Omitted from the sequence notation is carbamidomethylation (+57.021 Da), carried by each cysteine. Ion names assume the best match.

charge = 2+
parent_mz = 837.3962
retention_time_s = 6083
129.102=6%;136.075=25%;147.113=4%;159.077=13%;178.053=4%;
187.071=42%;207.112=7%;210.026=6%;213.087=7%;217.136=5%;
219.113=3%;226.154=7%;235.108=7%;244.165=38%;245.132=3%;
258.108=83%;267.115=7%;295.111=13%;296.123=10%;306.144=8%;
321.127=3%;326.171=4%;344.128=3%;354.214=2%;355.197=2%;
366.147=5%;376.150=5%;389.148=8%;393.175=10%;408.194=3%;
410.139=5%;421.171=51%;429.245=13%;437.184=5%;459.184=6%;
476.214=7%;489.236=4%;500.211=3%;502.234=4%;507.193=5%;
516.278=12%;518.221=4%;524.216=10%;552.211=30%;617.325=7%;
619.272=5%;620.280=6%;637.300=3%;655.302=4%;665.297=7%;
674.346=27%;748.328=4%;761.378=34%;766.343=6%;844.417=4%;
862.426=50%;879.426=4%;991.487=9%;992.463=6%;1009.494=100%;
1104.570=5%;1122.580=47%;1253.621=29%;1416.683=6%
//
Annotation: y1 147.113, y2 244.165, y4 429.245, y5 516.278, y6 617.325, y7 674.346, y8 761.378, y9 862.426, y10 1009.494, y11 1122.580, y12 1253.621, y13 1416.683, b2 187.071, b3 258.108, b4 421.171, b5 552.211, b6 665.297, y1-H2O 129.102, y2-H2O 226.154, y3-H2O 354.214, y3-NH3 355.197, y9-H2O 844.417, y10-H2O 991.487, y10-NH3 992.463, y11-H2O 1104.570, a2 159.077, a4 393.175, a5 524.216, a6 637.300, internal-AY-CO 207.112, internal-MI-CO 217.136, internal-AY 235.108, internal-MI 245.132, internal-YM-CO 267.115, internal-YM 295.111, internal-AAY 306.144, internal-AYM 366.147, internal-YMI 408.194, internal-AAYM 437.184, immonium Y 136.075
Possible peptides: {"DAAYMIFTSGTSGQPK": 0.99}
Mods: none; Precursor error: +0.7 ppm; Protein's organism: Pseudomonas aeruginosa; Residues the ladder does not order: D1-A2, G13-Q14

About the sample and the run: The sample analysed here came from Pseudomonas aeruginosa PAO1. Conditions of this sample: strain: PAO1; material: cell lysate; medium: iron-starvation medium. Digestion: trypsin. The data come from Q Exactive.